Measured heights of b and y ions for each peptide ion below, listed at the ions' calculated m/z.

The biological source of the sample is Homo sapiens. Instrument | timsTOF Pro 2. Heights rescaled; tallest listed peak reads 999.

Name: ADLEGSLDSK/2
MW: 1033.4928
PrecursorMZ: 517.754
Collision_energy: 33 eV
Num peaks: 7
234.145 270 y2
349.172 211 y3
549.288 321 y5
606.309 999 y6
735.352 780 y7
848.436 241 y8
963.463 474 y9

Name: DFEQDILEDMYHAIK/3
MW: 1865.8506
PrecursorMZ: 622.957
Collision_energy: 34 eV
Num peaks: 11
263.103 526 b2
468.293 427 y4
520.204 243 b4
631.356 999 y5
738.364 263 y12++
762.397 408 y6
877.424 506 y7
1006.466 414 y8
1119.550 237 y9
1232.634 296 y10
1347.661 145 y11

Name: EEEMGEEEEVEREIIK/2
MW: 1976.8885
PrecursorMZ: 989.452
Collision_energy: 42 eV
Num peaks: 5
388.135 999 b3
502.324 350 y4
576.197 358 b5
658.425 649 y5
1273.663 266 y10

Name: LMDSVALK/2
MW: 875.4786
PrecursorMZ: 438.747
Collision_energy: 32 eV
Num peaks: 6
260.197 672 y2
331.234 672 y3
447.191 567 b4
517.334 999 y5
632.361 855 y6
763.402 413 y7

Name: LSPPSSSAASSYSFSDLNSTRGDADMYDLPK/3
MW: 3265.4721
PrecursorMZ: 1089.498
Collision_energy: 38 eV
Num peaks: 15
357.250 489 y3
472.277 775 y4
569.293 999 b6
635.340 398 y5
656.325 377 b7
691.324 479 y12++
727.362 591 b8
734.840 724 y13++
848.404 347 y15++
885.431 469 b10
1022.968 224 y18++
1135.527 795 b12
1148.015 999 y20++
1235.047 866 y22++
1485.159 530 y28++

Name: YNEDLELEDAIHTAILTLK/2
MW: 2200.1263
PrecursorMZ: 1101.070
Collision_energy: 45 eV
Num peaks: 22
260.197 421 y2
361.245 946 y3
407.156 579 b3
474.329 852 y4
522.183 999 b4
587.413 442 y5
635.267 473 b5
658.450 589 y6
759.497 526 y7
764.310 599 b6
877.394 694 b7
896.556 894 y8
1006.436 242 b8
1009.640 242 y9
1080.678 662 y10
1121.463 95 b9
1192.500 494 b10
1195.704 736 y11
1305.584 210 b11
1324.747 210 y12
1437.831 294 y13
1679.958 431 y15

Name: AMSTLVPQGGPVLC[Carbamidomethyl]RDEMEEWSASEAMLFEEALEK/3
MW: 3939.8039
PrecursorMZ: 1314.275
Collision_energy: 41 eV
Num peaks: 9
504.249 420 b5
603.317 609 b6
718.362 519 y6
865.430 629 y7
978.514 340 y8
1101.005 689 b20++
1109.555 869 y9
1237.561 500 b22++
1316.596 999 b24++

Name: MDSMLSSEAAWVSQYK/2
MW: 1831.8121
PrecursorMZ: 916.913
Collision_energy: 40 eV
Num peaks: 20
247.075 430 b2
310.176 430 y2
334.107 944 b3
438.235 388 y3
465.147 490 b4
525.267 902 y4
578.231 448 b5
624.335 999 y5
665.263 563 b6
752.295 248 b7
810.414 418 y6
881.338 515 b8
881.452 297 y7
952.375 54 b9
952.489 115 y8
1023.412 297 b10
1081.531 357 y9
1168.563 115 y10
1255.595 139 y11
1368.679 363 y12

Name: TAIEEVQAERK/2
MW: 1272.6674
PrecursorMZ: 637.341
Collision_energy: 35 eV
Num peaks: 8
415.219 876 b4
503.294 691 y4
544.261 691 b5
631.352 999 y5
643.330 703 b6
859.463 444 y7
988.506 481 y8
1101.590 395 y9

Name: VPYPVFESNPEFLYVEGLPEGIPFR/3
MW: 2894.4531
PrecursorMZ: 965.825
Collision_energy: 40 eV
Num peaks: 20
360.192 384 b3
408.224 408 y7++
419.240 999 y3
457.245 274 b4
464.766 548 y8++
556.313 353 b5
589.346 305 y5
688.864 426 y12++
703.381 256 b6
718.388 262 y6
815.441 353 y7
928.525 262 y8
985.547 518 y9
1033.499 183 b9
1114.589 292 y10
1213.658 55 y11
1259.594 61 b11
1376.721 122 y12
1406.663 134 b12
1519.747 189 b13

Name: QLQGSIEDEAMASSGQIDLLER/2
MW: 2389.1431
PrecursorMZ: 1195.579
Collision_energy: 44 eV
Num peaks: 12
370.208 639 b3
417.246 662 y3
645.357 558 y5
758.441 651 y6
886.499 407 y7
943.521 999 y8
1030.553 441 y9
1071.495 616 b10
1117.585 546 y10
1188.622 883 y11
1319.662 349 y12
1634.769 837 y15